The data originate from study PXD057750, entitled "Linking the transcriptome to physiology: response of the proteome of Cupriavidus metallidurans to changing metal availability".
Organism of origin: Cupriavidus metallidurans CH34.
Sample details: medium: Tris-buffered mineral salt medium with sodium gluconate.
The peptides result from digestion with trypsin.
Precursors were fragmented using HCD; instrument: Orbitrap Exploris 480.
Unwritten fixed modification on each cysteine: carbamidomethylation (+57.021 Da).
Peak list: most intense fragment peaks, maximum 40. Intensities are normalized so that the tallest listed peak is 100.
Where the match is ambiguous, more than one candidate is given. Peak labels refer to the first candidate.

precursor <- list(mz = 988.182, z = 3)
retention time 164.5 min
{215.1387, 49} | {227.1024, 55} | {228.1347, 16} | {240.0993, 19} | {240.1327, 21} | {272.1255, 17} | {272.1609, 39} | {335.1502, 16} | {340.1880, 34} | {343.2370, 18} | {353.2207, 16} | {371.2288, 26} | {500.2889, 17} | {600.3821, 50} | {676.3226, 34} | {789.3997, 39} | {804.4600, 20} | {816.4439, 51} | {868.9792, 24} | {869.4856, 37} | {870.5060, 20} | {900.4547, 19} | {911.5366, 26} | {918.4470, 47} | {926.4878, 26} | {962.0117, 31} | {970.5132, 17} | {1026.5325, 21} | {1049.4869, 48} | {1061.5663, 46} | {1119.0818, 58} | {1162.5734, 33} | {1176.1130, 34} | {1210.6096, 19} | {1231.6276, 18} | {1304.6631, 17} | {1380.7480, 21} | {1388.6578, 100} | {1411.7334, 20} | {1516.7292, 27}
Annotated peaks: 335.15 is y2+, 676.32 is y6+, 789.40 is y7+, 918.45 is y8+, 1049.49 is y9+, 1162.57 is y10+, 1388.66 is y12+, 1516.73 is y14+, 215.14 is b2+, 272.16 is b3+, 371.23 is b4+, 870.51 is b9+, 353.22 is b4-H2O+, 343.24 is a4+, 228.13 is int AGV, 240.13 is int PAA, 340.19 is int PEI
Peptide: TLGVIFPAALTFNTGAPEIMEINAGVCR
Confidence in the match: 90%
Other possibilities: none
Modifications: only the fixed ones; Molecular formula: C132H212N34O39S2; Monoisotopic mass: 2961.5092 Da; Share of listed intensity explained: 47%; From protein: Pyrimidine/purine nucleoside phosphorylase (ppnP, Q1LJA2); Residues: 35-62